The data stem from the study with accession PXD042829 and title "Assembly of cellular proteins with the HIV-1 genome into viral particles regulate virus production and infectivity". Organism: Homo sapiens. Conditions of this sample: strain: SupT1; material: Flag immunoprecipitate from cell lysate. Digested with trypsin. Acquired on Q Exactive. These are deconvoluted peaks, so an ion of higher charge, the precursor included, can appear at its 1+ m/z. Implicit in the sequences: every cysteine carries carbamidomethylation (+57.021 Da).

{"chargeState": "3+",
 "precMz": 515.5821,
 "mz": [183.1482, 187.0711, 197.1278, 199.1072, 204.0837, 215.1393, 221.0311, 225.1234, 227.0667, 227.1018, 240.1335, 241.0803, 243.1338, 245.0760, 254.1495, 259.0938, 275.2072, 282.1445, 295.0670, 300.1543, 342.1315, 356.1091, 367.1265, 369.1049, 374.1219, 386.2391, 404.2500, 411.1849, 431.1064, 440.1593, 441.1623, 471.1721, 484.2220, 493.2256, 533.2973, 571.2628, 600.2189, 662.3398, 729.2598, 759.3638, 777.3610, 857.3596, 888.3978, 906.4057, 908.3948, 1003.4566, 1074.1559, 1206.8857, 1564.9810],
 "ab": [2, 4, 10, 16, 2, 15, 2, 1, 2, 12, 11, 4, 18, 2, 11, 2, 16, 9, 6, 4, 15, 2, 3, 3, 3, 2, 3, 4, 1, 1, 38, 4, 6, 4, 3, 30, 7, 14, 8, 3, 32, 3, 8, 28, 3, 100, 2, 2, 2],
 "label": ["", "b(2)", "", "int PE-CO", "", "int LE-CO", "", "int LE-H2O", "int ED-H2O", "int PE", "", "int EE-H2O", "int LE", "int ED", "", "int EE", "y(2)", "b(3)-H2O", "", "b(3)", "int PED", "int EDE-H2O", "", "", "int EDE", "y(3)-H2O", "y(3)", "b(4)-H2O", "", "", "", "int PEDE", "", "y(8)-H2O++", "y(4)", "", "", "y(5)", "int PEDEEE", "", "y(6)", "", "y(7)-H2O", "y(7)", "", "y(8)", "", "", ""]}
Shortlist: {"EGLELPEDEEEKK": 0.99}
Modifications: none; Molecular formula: C65H105N15O28; Calculated mass: 1543.7253 Da